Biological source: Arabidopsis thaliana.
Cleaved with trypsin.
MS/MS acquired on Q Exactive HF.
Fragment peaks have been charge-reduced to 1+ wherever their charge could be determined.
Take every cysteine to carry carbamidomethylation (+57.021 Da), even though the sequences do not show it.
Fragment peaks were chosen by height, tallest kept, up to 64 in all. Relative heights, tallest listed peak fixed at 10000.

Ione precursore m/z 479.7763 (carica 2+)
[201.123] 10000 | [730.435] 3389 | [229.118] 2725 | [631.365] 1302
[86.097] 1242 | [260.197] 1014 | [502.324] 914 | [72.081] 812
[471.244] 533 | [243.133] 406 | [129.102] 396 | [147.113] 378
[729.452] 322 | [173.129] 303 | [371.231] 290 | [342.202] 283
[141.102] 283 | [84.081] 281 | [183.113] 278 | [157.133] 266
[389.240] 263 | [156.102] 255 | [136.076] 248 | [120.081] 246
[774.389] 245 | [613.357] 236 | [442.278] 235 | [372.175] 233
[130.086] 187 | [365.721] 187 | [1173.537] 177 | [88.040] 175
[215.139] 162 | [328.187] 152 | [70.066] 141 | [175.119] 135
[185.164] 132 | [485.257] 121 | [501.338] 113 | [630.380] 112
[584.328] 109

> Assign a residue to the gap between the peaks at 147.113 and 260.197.
Here the gap is 113.084, a match for leucine or isoleucine (L/I) with its residue mass of 113.084.

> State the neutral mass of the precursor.
By the relation M = (m/z − 1.00728) × 2, M is 957.538 Da.

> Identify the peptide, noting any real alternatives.
  DIVELELK (confident)

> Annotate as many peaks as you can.
72.081 imm(V), 84.081 imm(K-NH3), 86.097 imm(L/I), 88.040 a1+, 129.102 y1-H2O+, 130.086 y1-NH3+, 147.113 y1+, 201.123 a2+, 215.139 int. EL-CO, 229.118 b2+, 243.133 int. EL, 260.197 y2+, 328.187 b3+, 342.202 int. IVE, 365.721 y6++, 371.231 y3-H2O+, 372.175 int. ELE, 389.240 y3+, 471.244 int. VELE, 485.257 int. ELEL, 502.324 y4+, 613.357 y5-H2O+, 631.365 y5+, 730.435 y6+

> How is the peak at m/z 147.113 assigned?
For m/z 147.113, the assignment is y1+: the last residue (K), charge 1+.

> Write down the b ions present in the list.
b2 and b3.

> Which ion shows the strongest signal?
m/z 201.123 corresponds to a2+, i.e. the first 2 residues (DI), charge 1+, minus CO.